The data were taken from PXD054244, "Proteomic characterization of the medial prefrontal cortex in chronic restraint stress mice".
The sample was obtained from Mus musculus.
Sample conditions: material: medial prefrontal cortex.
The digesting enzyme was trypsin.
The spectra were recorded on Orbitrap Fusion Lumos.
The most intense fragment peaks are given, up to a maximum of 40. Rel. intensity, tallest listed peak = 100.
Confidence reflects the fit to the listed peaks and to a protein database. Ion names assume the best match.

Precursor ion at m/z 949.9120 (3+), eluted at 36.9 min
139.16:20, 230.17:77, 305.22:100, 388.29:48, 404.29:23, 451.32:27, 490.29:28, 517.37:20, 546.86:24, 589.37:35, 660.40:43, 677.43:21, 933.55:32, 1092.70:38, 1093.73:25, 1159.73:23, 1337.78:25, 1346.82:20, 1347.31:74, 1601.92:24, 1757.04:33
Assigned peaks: 305.22 (intact tag), 660.40 (b4), 1092.70 (b5), 589.37 (b3), 490.29 (b2), 451.32 (y1), 546.86 (b5²⁺), 1601.92 (y8), 1159.73 (y4)
Top hit: [TMTpro]-ANVAK[TMTpro]PGLVDDFEK[TMTpro]K[TMTpro]
Confidence: confident
Intensity explained: 45%; Bond coverage: 7 of 14; Observed mass: 2846.714 Da